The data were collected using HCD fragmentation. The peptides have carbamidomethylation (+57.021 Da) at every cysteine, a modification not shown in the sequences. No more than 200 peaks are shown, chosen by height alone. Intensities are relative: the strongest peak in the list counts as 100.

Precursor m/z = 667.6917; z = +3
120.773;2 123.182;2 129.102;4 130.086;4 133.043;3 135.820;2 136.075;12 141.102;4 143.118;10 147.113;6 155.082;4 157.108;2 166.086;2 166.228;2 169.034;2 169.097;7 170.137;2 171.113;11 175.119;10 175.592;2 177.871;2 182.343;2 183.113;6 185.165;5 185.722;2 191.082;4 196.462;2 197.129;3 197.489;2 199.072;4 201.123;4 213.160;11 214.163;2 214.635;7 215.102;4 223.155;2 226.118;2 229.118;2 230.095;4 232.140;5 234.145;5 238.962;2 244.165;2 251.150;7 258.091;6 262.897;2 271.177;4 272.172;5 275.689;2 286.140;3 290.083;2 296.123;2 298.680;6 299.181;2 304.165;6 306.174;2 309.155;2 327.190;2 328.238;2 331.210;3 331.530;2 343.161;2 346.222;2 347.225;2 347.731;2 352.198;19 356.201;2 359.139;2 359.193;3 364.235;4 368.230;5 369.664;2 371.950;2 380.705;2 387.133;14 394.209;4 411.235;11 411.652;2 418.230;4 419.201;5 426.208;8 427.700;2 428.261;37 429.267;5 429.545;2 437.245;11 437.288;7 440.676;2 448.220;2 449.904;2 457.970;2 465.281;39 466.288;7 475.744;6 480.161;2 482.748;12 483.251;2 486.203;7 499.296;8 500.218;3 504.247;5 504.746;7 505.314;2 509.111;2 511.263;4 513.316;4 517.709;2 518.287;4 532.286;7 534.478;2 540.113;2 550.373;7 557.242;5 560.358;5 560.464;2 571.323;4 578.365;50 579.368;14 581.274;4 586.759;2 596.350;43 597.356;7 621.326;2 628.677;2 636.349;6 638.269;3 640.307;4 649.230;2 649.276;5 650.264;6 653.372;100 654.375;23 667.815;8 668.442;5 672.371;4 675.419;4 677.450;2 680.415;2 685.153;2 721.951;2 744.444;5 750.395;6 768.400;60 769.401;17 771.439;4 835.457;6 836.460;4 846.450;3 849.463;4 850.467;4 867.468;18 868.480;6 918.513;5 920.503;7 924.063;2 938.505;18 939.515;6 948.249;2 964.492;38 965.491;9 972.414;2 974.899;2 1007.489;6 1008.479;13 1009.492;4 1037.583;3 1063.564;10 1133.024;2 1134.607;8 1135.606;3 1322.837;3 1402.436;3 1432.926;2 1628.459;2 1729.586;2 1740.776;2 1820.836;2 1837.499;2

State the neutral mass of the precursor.
(m/z − 1.00728) × 3 = 2000.053 Da.

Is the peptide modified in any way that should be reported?
No, none.

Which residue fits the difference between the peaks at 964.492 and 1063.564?
Between the peaks lies a gap of 99.072, matching valine (V), for which the residue mass is 99.068.

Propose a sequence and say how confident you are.
TLHLLPCEVAVDGPAPVGR - 0.99

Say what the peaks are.
175.119 -> y(1), 232.140 -> y(2), 331.210 -> y(3), 428.261 -> y(4), 214.635 -> y(4)(2+), 499.296 -> y(5), 596.350 -> y(6), 298.680 -> y(6)(2+), 653.372 -> y(7), 327.190 -> y(7)(2+), 768.400 -> y(8), 867.468 -> y(9), 938.505 -> y(10), 1037.583 -> y(11), 352.198 -> b(3), 465.281 -> b(4), 578.365 -> b(5), 675.419 -> b(6), 835.457 -> b(7), 418.230 -> b(7)(2+), 964.492 -> b(8), 482.748 -> b(8)(2+), 1063.564 -> b(9), 532.286 -> b(9)(2+), 1134.607 -> b(10), 157.108 -> y(1)-H2O, 411.235 -> y(4)-NH3, 636.349 -> y(7)-NH3, 750.395 -> y(8)-H2O, 849.463 -> y(9)-H2O, 920.503 -> y(10)-H2O, 197.129 -> b(2)-H2O, 560.358 -> b(5)-H2O, 437.288 -> a(4), 550.373 -> a(5), 141.102 -> int(PA-CO), 143.118 -> int(VA-CO), 155.082 -> int(GP), 169.097 -> int(PA), 171.113 -> int(VA), 201.123 -> int(EV-CO), 215.102 -> int(VD), 223.155 -> int(LH-CO), 226.118 -> int(GPA), 229.118 -> int(EV), 230.095 -> int(PC-CO), 251.150 -> int(LH), 258.091 -> int(PC), 286.140 -> int(AVD), 290.083 -> int(CE), 343.161 -> int(AVDG), 364.235 -> int(LHL), 387.133 -> int(PCE), 486.203 -> int(PCEV), 500.218 -> int(LPCE), 557.242 -> int(PCEVA), 133.043 -> imm(C(cam)), 299.181 -> y(6)(2+) 13C, 429.267 -> y(4) 13C, 466.288 -> b(4) 13C, 483.251 -> b(8)(2+) 13C, 579.368 -> b(5) 13C, 597.356 -> y(6) 13C, 654.375 -> y(7) 13C, 769.401 -> y(8) 13C, 836.460 -> b(7) 13C, 850.467 -> y(9)-H2O 13C, 939.515 -> y(10) 13C, 965.491 -> b(8) 13C, 1135.606 -> b(10) 13C

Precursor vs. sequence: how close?
Calculated m/z: 667.6911; error: +1.0 ppm.

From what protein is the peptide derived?
Ribonuclease H2 subunit C (RNASEH2C, Q8TDP1), residues 28 to 46.

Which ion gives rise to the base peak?
m/z 653.372 is assigned as y(7), that is, the last 7 residues (GPAPVGR), charge 1+.

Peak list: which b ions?
b3, b4, b5, b6, b7, b8, b9 and b10.